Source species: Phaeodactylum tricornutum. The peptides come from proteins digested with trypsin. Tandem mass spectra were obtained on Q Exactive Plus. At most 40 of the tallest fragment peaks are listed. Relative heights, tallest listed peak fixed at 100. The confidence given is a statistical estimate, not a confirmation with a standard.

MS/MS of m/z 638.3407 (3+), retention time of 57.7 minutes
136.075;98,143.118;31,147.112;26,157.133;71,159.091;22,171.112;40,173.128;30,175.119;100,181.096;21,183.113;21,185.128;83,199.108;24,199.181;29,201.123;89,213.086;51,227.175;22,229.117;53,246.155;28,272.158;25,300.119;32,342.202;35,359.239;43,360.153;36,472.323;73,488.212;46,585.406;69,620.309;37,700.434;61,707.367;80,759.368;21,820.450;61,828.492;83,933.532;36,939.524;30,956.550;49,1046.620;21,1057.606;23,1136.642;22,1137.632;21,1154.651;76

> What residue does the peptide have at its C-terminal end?
Arginine, R.

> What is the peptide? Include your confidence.
IASPDFQPTQQDILLAR
Match confidence: very high, 99%
Runners-up: none in contention

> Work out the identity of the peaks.
  157.133 a2
  171.112 internal PT-CO
  175.119 y1
  181.096 internal PT-H2O
  185.128 b2
  199.108 internal PT
  199.181 internal IL-CO
  201.123 internal DI-CO
  213.086 internal PD
  227.175 internal IL
  229.117 internal DI
  246.155 y2
  272.158 b3
  300.119 internal SPD
  342.202 internal DIL
  359.239 y3
  360.153 internal PDF
  472.323 y4
  488.212 internal PDFQ
  585.406 y5
  700.434 y6
  759.368 b7
  828.492 y7
  939.524 y8-NH3
  956.550 y8
  1057.606 y9
  1136.642 y10-H2O
  1137.632 y10-NH3
  1154.651 y10